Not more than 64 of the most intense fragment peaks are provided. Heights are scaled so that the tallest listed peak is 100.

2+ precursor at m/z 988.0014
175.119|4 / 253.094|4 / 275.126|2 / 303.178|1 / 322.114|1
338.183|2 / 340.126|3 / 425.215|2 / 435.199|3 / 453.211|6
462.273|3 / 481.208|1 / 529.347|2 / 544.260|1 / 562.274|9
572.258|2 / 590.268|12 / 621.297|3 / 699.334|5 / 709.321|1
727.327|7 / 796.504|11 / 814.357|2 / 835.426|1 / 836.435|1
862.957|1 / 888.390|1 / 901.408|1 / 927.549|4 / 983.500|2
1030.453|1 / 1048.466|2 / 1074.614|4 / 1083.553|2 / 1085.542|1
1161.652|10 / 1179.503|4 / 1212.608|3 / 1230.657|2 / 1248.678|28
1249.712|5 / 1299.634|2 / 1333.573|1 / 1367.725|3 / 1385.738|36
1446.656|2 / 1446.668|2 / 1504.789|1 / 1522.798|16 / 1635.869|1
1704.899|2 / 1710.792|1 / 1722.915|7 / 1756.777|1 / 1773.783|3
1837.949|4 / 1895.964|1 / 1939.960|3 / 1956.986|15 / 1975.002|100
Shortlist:
1. HDSLHHSSFMPGILLGAR (very strong)
PTMs: none | Mass error: -0.6 ppm | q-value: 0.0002 | Taxon: Streptomyces rimosus | Measured neutral mass: 1973.988 Da | Order not shown by the fragments: P11-G12, G16-A17
Fragment assignments:
| m/z | ion |
|---|---|
| 175.119 | y1+ |
| 253.094 | b2+ |
| 275.126 | int. HH |
| 303.178 | y3+ |
| 322.114 | b3-H2O+ |
| 338.183 | int. SLH |
| 340.126 | b3+ |
| 425.215 | a4+ |
| 435.199 | b4-H2O+ |
| 453.211 | b4+ |
| 529.347 | y5+ |
| 562.274 | a5+ |
| 572.258 | b5-H2O+ |
| 590.268 | b5+ |
| 699.334 | a6+ |
| 709.321 | b6-H2O+ |
| 727.327 | b6+ |
| 796.504 | y8+ |
| 814.357 | b7+ |
| 927.549 | y9+ |
| 1030.453 | b9-H2O+ |
| 1048.466 | b9+ |
| 1074.614 | y10+ |
| 1161.652 | y11+ |
| 1179.503 | b10+ |
| 1230.657 | y12-H2O+ |
| 1248.678 | y12+ |
| 1333.573 | b12+ |
| 1367.725 | y13-H2O+ |
| 1385.738 | y13+ |
| 1446.656 | b13+ |
| 1504.789 | y14-H2O+ |
| 1522.798 | y14+ |
| 1635.869 | y15+ |
| 1704.899 | y16-H2O+ |
| 1722.915 | y16+ |
| 1837.949 | y17+ |
| 1975.002 | p+ |

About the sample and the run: Organism: Streptomyces rimosus subsp. rimosus. The sample: material: cells. Enzyme: trypsin. Run on Q Exactive HF. The peak lists were processed by MaxQuant, which moves fragments of known charge to their 1+ m/z.